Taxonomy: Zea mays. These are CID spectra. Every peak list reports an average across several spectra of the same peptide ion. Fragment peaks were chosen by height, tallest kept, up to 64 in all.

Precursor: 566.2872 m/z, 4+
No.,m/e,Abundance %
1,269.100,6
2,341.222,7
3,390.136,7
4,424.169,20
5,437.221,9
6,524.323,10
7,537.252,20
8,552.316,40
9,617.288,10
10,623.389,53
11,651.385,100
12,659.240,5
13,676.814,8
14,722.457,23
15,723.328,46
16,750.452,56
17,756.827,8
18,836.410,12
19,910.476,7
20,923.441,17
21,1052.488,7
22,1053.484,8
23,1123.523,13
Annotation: 269.100 y2-H2O; 341.222 b3; 390.136 int(C[Carbamidomethyl]TQ); 424.169 y3; 437.221 int(WLH); 524.323 a6; 537.252 y4; 552.316 b6; 617.288 y10-H2O^2; 623.389 a7; 651.385 b7; 676.814 y11^2; 722.457 a8; 723.328 y5; 750.452 b8; 756.827 y12^2; 836.410 y6; 910.476 b9; 923.441 y7; 1052.488 y8; 1053.484 y8 iso1; 1123.523 y9
Candidates:
#1 ALRPGGVVC[Carbamidomethyl]TQAESIWLHMH, 0.99
PTMs: carbamidomethylation on C9; Formula: C99H156N30O27S2; Calculated monoisotopic mass: 2261.1198 Da; Explained intensity: 99%; Backbone bonds with an ion: 12 of 19; Order not shown by the fragments: A1-R3, P4-G6, T10-Q11, H18-H20